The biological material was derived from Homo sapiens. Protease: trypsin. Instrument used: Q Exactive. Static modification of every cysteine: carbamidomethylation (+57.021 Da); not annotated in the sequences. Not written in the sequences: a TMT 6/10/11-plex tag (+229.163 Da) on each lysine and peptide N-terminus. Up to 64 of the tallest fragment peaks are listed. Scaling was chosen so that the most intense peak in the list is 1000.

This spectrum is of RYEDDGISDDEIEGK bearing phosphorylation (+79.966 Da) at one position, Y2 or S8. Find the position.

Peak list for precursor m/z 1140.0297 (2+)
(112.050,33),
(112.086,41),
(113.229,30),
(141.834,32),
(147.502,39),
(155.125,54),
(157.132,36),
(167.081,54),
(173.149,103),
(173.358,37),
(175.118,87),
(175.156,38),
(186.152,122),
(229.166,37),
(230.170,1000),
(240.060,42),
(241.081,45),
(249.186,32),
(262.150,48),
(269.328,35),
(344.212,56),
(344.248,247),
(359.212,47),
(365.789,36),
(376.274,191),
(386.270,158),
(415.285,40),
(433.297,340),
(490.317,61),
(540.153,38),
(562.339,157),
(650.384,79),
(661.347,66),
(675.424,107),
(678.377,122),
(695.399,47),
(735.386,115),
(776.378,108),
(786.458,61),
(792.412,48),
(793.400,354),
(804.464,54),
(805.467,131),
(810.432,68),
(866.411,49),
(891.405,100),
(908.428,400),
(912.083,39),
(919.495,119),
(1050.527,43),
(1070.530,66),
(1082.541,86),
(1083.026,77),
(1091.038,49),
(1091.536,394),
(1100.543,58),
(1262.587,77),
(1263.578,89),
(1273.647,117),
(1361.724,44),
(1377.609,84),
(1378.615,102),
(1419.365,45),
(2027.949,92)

The site is S8, that is, RYEDDGIS[Phospho]DDEIEGK. Evidence: b3 at 678.377, b4 at 793.400 and b5 at 908.428. Fits S8. Does not fit Y2.

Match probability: 99%
Interpreted peaks:
230.170 intact tag
908.428 b5
793.400 b4
433.297 y2
376.274 y1
386.270 b1
562.339 y3
678.377 b3
919.495 y6
1273.647 y10-H3PO4
776.378 b4-NH3
675.424 y4
1378.615 b10-H3PO4 M+1
891.405 b5-NH3
1377.609 b10-H3PO4
650.384 a3
1262.587 b9-H3PO4
661.347 b3-NH3
786.458 y5-H2O
804.464 y5
1091.038 prec-H3PO4++
112.086 Imm-R-NH3
415.285 y2-H2O